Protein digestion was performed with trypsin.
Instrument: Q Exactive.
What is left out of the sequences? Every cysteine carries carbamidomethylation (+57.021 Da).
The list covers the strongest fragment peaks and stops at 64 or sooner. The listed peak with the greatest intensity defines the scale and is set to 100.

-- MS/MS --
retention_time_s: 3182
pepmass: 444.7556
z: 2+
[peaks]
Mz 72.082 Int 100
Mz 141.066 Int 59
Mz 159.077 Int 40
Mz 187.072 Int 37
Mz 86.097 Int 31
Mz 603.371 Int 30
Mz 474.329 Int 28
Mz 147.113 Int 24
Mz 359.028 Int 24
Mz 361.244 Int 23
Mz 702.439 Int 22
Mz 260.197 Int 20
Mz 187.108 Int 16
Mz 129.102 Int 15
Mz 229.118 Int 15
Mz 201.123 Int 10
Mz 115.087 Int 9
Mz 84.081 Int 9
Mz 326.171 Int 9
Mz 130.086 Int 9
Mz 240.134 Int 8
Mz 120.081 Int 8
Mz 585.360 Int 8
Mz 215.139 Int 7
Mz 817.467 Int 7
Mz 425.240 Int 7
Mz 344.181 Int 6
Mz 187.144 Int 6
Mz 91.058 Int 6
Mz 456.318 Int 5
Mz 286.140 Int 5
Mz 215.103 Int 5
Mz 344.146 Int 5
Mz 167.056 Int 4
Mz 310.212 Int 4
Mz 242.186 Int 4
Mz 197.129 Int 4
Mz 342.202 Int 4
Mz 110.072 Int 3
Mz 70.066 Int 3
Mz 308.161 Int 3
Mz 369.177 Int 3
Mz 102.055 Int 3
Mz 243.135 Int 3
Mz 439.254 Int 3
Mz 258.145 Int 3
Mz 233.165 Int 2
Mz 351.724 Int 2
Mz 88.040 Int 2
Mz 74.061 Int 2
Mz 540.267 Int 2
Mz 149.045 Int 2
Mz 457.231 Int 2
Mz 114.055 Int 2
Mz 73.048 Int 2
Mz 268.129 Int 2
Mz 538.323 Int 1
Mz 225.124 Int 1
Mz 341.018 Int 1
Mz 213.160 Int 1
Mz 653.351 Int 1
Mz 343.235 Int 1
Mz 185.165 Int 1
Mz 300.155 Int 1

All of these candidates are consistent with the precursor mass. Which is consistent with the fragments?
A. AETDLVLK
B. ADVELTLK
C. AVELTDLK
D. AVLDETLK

Answer B: ADVELTLK.

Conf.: 99%
Labelled peaks: y1 147.113, y2 260.197, y3 361.244, y4 474.329, y5 603.371, y6 702.439, y6^2+ 351.724, y7 817.467, b2 187.072, b3 286.140, y1-H2O 129.102, y1-NH3 130.086, y2-H2O 242.186, y3-H2O 343.235, y4-H2O 456.318, y5-H2O 585.360, b3-H2O 268.129, a2 159.077, a3 258.145, int. DV-CO 187.108, int. LT-CO 187.144, int. LT-H2O 197.129, int. VE-CO 201.123, int. DV 215.103, int. LT 215.139, int. EL-H2O 225.124, int. VE 229.118, int. EL 243.135, int. ELT-H2O 326.171, int. VEL 342.202, int. DVE 344.146, int. ELT 344.181, int. DVEL 457.231, immonium V 72.082, immonium T 74.061, immonium K-NH3 84.081, immonium L/I 86.097, immonium D 88.040, immonium E 102.055